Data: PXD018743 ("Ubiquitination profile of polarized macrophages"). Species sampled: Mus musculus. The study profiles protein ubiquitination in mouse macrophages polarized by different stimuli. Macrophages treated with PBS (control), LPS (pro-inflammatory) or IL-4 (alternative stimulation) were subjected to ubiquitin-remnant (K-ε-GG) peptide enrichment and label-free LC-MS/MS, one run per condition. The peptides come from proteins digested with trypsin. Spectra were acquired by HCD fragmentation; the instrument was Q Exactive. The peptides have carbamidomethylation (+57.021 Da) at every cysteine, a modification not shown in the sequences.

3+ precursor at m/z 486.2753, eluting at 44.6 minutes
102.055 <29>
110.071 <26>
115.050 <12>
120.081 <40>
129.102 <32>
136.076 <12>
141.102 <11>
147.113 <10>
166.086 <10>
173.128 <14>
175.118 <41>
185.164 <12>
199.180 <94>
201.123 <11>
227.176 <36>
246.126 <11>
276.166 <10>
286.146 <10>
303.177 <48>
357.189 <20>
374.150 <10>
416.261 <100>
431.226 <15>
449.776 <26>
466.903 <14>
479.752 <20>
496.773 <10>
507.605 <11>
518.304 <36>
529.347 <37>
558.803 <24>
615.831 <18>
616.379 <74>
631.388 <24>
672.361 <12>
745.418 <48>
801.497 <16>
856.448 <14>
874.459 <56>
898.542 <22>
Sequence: ILNK(+114.04)EESLLQR - 0.99
Calculated monoisotopic mass: 1455.8045 Da; Error: -0.3 ppm; Organism: Mus musculus; Neutral mass: 1455.804 Da; Residues whose order the peaks leave open: none
Explained peaks:
102.055 <29> Imm-E
110.071 <26> ?
115.050 <12> ?
120.081 <40> ?
129.102 <32> ?
136.076 <12> ?
141.102 <11> ?
147.113 <10> ?
166.086 <10> ?
173.128 <14> int(SL-CO)
175.118 <41> y1
185.164 <12> ?
199.180 <94> a2
201.123 <11> int(SL)
227.176 <36> b2
246.126 <11> ?
276.166 <10> ?
286.146 <10> y2-NH3
303.177 <48> y2
357.189 <20> int(NK(+114.04))
374.150 <10> ?
416.261 <100> y3
431.226 <15> ?
449.776 <26> ?
466.903 <14> ?
479.752 <20> ?
496.773 <10> ?
507.605 <11> ?
518.304 <36> ?
529.347 <37> y4
558.803 <24> y8(2+)
615.831 <18> y9(2+)
616.379 <74> y5
631.388 <24> ?
672.361 <12> y10(2+)
745.418 <48> y6
801.497 <16> ?
856.448 <14> y7-H2O
874.459 <56> y7
898.542 <22> ?